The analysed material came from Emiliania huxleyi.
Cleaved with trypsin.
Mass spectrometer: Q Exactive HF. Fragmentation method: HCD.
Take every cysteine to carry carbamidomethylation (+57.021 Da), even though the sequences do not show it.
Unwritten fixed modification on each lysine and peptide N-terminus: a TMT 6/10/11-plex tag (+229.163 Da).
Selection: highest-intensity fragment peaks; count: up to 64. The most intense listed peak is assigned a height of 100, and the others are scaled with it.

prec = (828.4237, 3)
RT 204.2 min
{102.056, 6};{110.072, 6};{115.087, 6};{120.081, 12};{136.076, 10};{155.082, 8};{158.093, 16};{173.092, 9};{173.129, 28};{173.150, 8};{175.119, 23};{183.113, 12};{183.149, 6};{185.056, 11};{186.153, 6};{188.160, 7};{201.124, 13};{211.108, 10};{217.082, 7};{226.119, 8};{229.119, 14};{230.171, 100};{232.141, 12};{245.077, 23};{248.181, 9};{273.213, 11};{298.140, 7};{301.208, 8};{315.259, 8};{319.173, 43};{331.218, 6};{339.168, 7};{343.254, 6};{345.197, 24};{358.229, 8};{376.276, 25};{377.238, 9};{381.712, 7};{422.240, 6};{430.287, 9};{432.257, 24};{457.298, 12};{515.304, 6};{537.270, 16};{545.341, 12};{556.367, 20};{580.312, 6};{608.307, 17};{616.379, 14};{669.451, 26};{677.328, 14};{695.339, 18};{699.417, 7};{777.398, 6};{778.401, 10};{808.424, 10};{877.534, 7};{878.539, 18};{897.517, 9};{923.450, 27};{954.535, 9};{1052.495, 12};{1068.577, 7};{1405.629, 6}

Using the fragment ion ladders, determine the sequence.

From precursor m/z 828.4237 and charge 3+, the neutral mass comes to 2482.249 Da.

The y series is read from the C-terminus and starts from water plus a proton (19.018):
y1 175.119: +156.101 = R
y2 232.141: +57.022 = G
y3 319.173: +87.032 = S
y4 432.257: +113.084 = L/I
y5 545.341: +113.084 = L/I
y6 616.379: +71.038 = A
From the end of the y ladder to the whole peptide (MH+): 1866.88 = a stretch that the mass alone does not identify

b series, read from the N-terminus, beginning at a proton (1.007):
b1 377.238: +376.231 = F with the terminal +229.16
b2 537.270: +160.032 = C(+57.02)
b3 608.307: +71.037 = A
b4 695.339: +87.032 = S
b5 808.424: +113.085 = L/I
b6 923.450: +115.026 = D
b7 1052.495: +129.045 = E

Joining the ladders at b 1052.495 and y 616.379: 815.39 = a stretch that the mass alone does not identify

Reading, N- to C-terminus: FCASLDE<815.39>ALLSGR (unresolved stretches are given as masses). I and L are not distinguished.

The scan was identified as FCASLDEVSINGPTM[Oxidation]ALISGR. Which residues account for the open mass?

815.39 = VSINGPTM[Oxidation] (calculated 815.385)
Peptide mass: 2482.240 Da (calculated).

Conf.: 0.99
Fragment annotation: 175.12 y1, 232.14 y2, 319.17 y3, 432.26 y4, 545.34 y5, 616.38 y6, 377.24 b1, 537.27 b2, 608.31 b3, 695.34 b4, 808.42 b5, 923.45 b6, 1052.50 b7, 158.09 y1-NH3, 699.42 y7-CH4SO, 897.52 y9-CH4SO, 954.54 y10-CH4SO, 1068.58 y11-CH4SO, 677.33 b4-H2O, 580.31 a3, 102.06 imm(E), 120.08 imm(F), 230.17 intact tag